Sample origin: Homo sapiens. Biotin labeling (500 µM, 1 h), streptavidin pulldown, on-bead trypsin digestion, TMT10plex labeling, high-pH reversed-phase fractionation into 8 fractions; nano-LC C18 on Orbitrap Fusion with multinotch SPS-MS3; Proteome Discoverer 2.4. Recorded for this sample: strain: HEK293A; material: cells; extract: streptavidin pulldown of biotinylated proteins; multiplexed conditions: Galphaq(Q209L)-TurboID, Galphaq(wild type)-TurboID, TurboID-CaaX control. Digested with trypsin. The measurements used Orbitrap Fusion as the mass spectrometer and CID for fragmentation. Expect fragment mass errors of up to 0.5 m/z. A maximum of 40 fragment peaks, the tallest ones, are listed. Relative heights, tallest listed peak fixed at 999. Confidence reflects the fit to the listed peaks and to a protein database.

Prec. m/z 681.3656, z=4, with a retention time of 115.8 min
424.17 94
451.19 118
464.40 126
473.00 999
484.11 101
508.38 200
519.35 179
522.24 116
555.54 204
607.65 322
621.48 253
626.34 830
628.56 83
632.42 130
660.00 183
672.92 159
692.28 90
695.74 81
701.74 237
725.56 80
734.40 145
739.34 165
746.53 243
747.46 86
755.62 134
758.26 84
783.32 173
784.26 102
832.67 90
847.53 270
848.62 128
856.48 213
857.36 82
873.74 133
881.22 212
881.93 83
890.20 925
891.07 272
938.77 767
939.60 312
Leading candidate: no peptide assigned
Observed mass: 2721.433 Da